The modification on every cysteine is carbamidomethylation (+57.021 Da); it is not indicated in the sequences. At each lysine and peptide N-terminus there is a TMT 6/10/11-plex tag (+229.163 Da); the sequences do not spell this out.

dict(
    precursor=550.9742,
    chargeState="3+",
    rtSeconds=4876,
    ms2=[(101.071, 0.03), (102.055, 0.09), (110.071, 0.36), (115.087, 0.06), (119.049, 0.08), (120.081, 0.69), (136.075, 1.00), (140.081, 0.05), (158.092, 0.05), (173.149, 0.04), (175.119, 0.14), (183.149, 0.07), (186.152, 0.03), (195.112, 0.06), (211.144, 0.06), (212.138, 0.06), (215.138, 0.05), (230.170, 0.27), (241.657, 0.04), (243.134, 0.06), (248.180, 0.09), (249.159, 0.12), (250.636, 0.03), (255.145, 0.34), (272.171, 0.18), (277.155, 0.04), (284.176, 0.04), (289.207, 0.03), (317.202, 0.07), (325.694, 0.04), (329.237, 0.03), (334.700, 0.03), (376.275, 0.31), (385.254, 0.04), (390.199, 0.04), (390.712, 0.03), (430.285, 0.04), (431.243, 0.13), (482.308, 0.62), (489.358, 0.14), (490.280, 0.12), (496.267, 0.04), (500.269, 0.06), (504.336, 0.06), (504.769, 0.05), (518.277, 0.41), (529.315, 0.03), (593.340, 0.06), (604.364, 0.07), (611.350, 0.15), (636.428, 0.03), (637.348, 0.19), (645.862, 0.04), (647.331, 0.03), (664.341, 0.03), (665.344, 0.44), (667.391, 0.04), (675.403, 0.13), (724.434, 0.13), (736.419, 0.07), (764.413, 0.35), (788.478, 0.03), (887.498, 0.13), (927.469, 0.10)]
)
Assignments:
* 175.119 = y1
* 272.171 = y2
* 385.254 = y3
* 482.308 = y4
* 241.657 = y4 2+
* 611.350 = y5
* 724.434 = y6
* 887.498 = y7
* 317.202 = b1
* 431.243 = b2
* 518.277 = b3
* 665.344 = b4
* 764.413 = b5
* 927.469 = b6
* 158.092 = y1-NH3
* 255.145 = y2-NH3
* 593.340 = y5-H2O
* 500.269 = b3-H2O
* 647.331 = b4-H2O
* 289.207 = a1
* 490.280 = a3
* 637.348 = a4
* 736.419 = a5
* 183.149 = internal PL-CO
* 211.144 = internal PL
* 215.138 = internal LE-CO
* 243.134 = internal LE
* 249.159 = internal YL-CO
* 277.155 = internal YL
* 102.055 = E immonium
* 120.081 = F immonium
* 136.075 = Y immonium
* 230.170 = cleaved tag
Suggested sequence: SNSFVYLEPLPR
Posterior probability: 0.99
Modified residues: only the fixed ones | Theoretical neutral mass: 1649.8980 Da | Precursor error: +1.7 ppm | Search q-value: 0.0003 | Protein: Alpha-2-macroglobulin (A2M, Q7SIH1) | Position in protein: 455-466 | Protein's organism: Bos taurus | Measured neutral mass: 1649.901 Da | Residues whose order the peaks leave open: none

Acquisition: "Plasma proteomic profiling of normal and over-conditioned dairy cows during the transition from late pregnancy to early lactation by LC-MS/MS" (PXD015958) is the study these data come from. Source organism: Bos taurus. Recorded for this sample: strain: Holstein; material: blood plasma. Digestion protease: trypsin. Recorded on Q Exactive Plus.